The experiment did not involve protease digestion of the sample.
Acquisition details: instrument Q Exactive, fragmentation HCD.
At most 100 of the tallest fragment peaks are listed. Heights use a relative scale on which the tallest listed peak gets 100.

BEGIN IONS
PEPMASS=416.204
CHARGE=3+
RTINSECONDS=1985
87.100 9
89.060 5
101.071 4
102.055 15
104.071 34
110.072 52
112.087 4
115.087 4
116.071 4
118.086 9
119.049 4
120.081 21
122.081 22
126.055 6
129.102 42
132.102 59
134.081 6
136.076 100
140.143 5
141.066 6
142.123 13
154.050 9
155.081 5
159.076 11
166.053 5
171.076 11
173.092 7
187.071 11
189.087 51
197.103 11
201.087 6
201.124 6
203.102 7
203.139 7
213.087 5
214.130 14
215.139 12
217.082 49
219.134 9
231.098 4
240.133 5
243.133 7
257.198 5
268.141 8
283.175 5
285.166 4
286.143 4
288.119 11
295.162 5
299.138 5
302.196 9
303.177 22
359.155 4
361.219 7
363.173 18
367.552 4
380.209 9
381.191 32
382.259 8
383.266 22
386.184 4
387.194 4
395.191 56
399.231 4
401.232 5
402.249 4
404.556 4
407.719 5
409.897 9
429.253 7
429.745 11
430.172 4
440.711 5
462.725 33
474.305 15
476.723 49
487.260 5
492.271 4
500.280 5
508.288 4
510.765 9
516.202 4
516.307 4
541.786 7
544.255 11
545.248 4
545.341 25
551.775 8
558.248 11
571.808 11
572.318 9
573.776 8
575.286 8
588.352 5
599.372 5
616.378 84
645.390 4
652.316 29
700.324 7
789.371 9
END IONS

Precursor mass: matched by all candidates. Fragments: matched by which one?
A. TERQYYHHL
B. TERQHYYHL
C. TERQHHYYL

Choose C, TERQHHYYL.

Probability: 99%
What each peak is:
ion	m/z
imm Q	101.071
imm E	102.055
imm H	110.072
imm R-NH3	112.087
y1+	132.102
imm Y	136.076
a2+	203.102
b2-H2O+	213.087
b2+	231.098
y2+	295.162
b6-H2O++	386.184
b3+	387.194
b6++	395.191
b7++	476.723
b8++	558.248
b5+	652.316
b6+	789.371